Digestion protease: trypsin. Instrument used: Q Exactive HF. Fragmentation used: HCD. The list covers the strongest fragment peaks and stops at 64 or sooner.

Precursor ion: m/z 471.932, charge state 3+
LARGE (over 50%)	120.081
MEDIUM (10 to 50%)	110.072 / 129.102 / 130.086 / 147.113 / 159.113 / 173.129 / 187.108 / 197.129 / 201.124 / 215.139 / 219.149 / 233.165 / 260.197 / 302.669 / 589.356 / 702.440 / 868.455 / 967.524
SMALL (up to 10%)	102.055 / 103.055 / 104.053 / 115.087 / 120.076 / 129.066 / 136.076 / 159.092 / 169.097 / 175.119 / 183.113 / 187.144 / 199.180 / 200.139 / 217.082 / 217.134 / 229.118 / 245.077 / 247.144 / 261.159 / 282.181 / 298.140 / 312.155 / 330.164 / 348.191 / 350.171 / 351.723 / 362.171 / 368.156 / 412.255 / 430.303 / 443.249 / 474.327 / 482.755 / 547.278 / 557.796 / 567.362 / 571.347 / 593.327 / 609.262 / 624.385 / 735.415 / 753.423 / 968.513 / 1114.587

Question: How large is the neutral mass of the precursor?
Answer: A neutral mass of 1412.774 Da follows from (m/z − 1.00728) × 3.

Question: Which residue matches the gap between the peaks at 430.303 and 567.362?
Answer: The gap comes to 137.059. The residue that fits is histidine (H), residue mass 137.059.

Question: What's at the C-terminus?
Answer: The residue is lysine (K).

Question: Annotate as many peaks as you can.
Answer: {"102.06": "imm. E", "110.07": "imm. H", "120.08": "imm. F", "129.10": "y1-H2O", "130.09": "y1-NH3", "147.11": "y1", "159.11": "a2", "169.10": "b2-H2O", "173.13": "internal SL-CO", "183.11": "internal SL-H2O", "187.11": "b2", "187.14": "y3++", "201.12": "internal SL", "217.08": "internal DE-CO", "219.15": "internal FV-CO", "233.17": "internal LF-CO", "245.08": "internal DE", "247.14": "internal FV", "260.20": "y2", "261.16": "internal LF", "282.18": "b3-H2O", "348.19": "internal SLF", "362.17": "internal FVD", "430.30": "y4", "557.80": "y10++", "567.36": "y5", "624.39": "y6", "735.42": "y7-H2O", "753.42": "y7", "868.46": "y8", "967.52": "y9", "1114.59": "y10"}

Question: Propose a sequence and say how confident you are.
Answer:
1) VSLFVDEGHGLIK: 0.99

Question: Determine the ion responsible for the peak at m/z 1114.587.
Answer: The peak at m/z 1114.587 comes from y10, that is, the last 10 residues (FVDEGHGLIK), charge 1+.

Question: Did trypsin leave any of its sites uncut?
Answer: No.

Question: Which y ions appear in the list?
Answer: y1, y2, y3, y4, y5, y6, y7, y8, y9 and y10.